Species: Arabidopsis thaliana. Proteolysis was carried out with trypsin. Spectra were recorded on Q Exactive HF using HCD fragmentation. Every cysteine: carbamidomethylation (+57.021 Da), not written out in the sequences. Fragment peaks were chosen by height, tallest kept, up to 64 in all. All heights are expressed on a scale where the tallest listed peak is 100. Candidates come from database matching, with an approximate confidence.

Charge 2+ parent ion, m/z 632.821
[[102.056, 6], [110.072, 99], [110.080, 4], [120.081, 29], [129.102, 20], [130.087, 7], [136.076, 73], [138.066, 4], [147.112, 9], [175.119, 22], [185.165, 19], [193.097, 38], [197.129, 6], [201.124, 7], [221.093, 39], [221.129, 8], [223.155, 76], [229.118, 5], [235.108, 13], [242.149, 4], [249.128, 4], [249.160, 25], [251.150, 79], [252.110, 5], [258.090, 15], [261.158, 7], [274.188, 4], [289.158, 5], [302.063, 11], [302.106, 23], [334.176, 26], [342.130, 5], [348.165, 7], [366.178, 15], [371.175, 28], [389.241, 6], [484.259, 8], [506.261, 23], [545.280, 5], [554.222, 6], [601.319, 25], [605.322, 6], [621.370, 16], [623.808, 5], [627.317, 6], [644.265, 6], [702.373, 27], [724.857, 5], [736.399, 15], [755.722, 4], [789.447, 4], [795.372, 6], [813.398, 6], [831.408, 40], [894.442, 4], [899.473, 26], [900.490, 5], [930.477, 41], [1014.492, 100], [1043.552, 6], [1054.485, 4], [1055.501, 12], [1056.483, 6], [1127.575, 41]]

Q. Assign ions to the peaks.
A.
110.072 → H immonium
120.081 → F immonium
136.076 → Y immonium
175.119 → y1
201.124 → int(VT)
223.155 → a2
229.118 → int(LD)
251.150 → b2
274.188 → y2
348.165 → b3-H2O
366.178 → b3
621.370 → y5
644.265 → b5
736.399 → y6
899.473 → y7
1014.492 → y8
1127.575 → y9

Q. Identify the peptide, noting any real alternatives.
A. HLDYDVTFVR [99%]
Likely co-fragmented peptide: GYIVETPDELK [z=2] - y1 147.112, b2 221.093, b3 334.176, y3 389.241, y5 601.319, y6 702.373, y7 831.408, y8 930.477